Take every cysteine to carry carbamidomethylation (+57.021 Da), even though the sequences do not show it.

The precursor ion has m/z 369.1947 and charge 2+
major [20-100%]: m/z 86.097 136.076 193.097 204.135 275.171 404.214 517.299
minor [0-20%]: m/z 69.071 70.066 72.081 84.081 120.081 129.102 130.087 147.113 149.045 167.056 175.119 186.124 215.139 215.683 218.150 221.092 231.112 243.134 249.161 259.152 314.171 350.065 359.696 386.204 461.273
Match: GYIEAGK
Reliability: very strong, 99%
Close rivals: -
Modifications: none; Chemical formula: C33H52N8O11; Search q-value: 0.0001; Source protein: Fumarate hydratase class II (fumC, Q0RCP9); Species: Frankia alni; Order not fixed by the main ion series: G1-Y2
Marked peaks: 84.081 -> immonium K-NH3 | 86.097 -> immonium L/I | 129.102 -> y1-H2O | 130.087 -> y1-NH3 | 136.076 -> immonium Y | 147.113 -> y1 | 186.124 -> y2-H2O | 193.097 -> a2 | 204.135 -> y2 | 215.139 -> int IE-CO | 221.092 -> b2 | 243.134 -> int IE | 259.152 -> y5(2+) | 275.171 -> y3 | 314.171 -> int IEA | 386.204 -> y4-H2O | 404.214 -> y4 | 517.299 -> y5

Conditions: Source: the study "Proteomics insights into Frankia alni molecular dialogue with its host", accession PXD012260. The sample under study is from Frankia alni ACN14a. Proteins were subjected to digestion with trypsin. MS/MS acquired on Q Exactive.